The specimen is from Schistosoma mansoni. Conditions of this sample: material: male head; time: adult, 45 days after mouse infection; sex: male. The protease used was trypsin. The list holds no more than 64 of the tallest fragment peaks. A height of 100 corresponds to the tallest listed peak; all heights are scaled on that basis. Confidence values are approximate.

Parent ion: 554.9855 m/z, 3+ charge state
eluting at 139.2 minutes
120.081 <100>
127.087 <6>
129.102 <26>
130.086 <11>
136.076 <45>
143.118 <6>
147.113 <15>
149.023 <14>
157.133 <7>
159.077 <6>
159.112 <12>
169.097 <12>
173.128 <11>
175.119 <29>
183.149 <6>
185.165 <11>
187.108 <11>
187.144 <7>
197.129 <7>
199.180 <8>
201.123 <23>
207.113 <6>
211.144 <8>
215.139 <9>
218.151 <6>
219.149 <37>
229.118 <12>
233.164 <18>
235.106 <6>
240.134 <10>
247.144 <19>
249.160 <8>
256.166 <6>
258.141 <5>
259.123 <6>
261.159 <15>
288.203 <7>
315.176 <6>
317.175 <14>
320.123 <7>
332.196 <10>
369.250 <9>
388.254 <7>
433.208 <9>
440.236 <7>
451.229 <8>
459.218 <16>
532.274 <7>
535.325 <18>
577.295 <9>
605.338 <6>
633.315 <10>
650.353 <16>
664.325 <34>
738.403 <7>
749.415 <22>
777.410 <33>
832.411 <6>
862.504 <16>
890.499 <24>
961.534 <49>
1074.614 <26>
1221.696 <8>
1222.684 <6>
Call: VSAALFLALLSHHQR
Est. probability: 0.99
Also possible: none found
PTMs: none | Molecular formula: C76H123N23O19 | Cleavages seen: 11 of 14 | Species: Schistosoma mansoni | Residues whose order the peaks leave open: V1-S2, A4-L5, H13-Q14
Peak identities: y1 175.119, y3 440.236, y4 577.295, y5 664.325, y6 777.410, y7 890.499, y8 961.534, y9 1074.614, y10 1221.696, b2 187.108, b3 258.141, b2-H2O 169.097, b3-H2O 240.134, a2 159.112, internal-AAL 256.166, internal-ALF 332.196, immonium F 120.081
Looks chimeric with: VFIVDFGLAK, 2+, precursor 554.82. Ions: y1 147.113, y2 218.151, b2 247.144, y4 388.254, y5 535.325, y6 650.353, y7 749.415, y8 862.504